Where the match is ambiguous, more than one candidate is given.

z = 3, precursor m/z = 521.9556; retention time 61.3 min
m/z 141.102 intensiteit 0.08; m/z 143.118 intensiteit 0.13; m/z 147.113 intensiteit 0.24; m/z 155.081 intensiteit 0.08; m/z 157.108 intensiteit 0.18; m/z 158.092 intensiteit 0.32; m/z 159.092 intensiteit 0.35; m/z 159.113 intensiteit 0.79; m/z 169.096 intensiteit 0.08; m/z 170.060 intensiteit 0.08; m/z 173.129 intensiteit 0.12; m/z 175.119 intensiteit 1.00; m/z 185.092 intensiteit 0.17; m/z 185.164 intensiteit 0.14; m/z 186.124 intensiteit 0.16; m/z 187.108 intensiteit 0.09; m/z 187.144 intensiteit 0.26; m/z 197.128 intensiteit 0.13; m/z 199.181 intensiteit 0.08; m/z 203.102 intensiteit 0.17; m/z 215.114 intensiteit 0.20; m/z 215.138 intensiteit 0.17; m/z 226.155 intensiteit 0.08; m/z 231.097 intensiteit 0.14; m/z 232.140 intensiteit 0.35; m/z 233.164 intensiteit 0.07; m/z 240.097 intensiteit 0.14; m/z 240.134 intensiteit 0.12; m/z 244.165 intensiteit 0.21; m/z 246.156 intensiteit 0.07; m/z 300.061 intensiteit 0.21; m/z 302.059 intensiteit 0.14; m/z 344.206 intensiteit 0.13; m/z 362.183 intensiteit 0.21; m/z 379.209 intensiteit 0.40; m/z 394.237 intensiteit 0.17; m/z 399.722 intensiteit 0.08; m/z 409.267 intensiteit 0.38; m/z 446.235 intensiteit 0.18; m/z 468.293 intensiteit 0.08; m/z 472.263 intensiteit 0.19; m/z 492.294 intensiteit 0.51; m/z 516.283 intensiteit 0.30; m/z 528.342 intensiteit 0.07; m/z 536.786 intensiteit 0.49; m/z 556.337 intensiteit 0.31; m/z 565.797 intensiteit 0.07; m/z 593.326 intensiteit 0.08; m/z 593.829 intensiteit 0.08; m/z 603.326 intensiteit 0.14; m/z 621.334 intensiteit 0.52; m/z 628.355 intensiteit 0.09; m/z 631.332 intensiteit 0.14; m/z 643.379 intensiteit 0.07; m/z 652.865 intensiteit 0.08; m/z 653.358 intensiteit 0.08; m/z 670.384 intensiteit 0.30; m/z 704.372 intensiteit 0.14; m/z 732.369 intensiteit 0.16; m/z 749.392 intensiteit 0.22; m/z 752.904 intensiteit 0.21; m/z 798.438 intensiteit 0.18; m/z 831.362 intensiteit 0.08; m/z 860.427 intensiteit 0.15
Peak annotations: 175.12 (y1), 232.14 (y2), 379.21 (y3), 492.29 (y4), 621.33 (y5), 749.39 (y6), 704.37 (y11^2), 157.11 (b2^2), 344.21 (b5^2), 472.26 (b7^2), 536.79 (b8^2), 593.33 (b9^2), 158.09 (y1-17), 215.11 (y2-17), 362.18 (y3-17), 603.33 (y5-18), 732.37 (y6-17), 860.43 (y7-17), 409.27 (b3-17), 556.34 (b4-17), 670.38 (b5-17), 798.44 (b6-17), 399.72 (b6-17^2), 516.28 (p-17^3), 593.83 (b9^2 isotope)
First choice: RRLFNQQELFGR - 0.99
Modified residues: none; Elemental formula: C69H110N24O18; Mass error: +1.3 ppm; Bond coverage: 9 of 11; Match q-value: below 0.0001; Protein's organism: Equus caballus; Residues the ladder does not order: L3-N5

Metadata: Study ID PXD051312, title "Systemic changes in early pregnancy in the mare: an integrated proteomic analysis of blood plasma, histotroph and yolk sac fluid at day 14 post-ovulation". The biological material was derived from Equus caballus. Peptides were generated by digestion with trypsin. Fragmentation = HCD.